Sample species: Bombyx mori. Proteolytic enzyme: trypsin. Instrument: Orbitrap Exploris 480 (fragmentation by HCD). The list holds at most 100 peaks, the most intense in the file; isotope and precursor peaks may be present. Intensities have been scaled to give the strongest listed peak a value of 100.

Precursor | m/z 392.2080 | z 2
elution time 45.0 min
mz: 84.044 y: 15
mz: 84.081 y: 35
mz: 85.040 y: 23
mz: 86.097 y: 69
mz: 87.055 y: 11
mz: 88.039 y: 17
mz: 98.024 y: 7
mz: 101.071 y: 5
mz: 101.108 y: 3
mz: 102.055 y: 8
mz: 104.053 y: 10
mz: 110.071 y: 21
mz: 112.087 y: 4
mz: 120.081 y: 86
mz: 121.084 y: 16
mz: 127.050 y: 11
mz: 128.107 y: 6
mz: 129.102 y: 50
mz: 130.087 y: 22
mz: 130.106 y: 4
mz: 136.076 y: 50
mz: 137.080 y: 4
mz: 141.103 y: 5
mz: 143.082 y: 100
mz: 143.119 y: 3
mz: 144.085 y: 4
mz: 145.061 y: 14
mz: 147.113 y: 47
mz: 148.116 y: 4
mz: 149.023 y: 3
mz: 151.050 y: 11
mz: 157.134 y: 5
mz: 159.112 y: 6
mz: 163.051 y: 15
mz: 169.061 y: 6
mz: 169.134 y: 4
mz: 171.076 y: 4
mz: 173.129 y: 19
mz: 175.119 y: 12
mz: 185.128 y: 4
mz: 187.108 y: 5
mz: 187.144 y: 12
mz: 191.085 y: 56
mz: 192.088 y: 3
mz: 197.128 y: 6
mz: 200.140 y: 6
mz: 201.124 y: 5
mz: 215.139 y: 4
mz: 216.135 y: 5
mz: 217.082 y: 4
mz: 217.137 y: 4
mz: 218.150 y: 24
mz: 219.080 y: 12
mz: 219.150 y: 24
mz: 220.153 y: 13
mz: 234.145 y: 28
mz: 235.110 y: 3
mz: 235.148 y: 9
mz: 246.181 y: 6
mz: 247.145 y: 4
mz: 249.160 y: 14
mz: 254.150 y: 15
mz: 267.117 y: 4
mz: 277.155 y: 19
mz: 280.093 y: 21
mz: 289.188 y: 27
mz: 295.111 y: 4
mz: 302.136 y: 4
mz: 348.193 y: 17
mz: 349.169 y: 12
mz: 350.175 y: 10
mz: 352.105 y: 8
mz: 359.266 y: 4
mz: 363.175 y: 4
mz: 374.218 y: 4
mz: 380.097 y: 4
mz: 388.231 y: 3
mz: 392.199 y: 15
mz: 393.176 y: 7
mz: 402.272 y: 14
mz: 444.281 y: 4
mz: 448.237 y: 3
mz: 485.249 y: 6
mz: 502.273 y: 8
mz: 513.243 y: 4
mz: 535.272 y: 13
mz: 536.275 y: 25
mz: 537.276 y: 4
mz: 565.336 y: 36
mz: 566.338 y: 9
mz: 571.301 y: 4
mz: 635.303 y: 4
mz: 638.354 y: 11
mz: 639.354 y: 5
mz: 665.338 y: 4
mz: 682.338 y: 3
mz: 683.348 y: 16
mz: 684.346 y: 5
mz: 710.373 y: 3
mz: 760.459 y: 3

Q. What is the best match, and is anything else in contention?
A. SMYLAAK
ID confidence: almost certain, 99%

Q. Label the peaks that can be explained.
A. 84.081 [imm(K-NH3)], 86.097 [imm(L/I)], 101.108 [imm(K)], 104.053 [imm(M)], 129.102 [y1-H2O], 130.087 [y1-NH3], 130.106 [y1-H2O isotope], 136.076 [imm(Y)], 137.080 [imm(Y) isotope], 147.113 [y1], 148.116 [y1 isotope], 191.085 [a2], 192.088 [a2 isotope], 200.140 [y2-H2O], 201.124 [y2-NH3], 218.150 [y2], 219.080 [b2], 289.188 [y3], 348.193 [YLA internal], 402.272 [y4], 565.336 [y5], 566.338 [y5 isotope]

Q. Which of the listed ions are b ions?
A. b2.

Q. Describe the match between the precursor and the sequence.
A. The m/z calculates to 392.2071, so the error is +2.3 ppm.

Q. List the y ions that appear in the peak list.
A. y1, y2, y3, y4 and y5.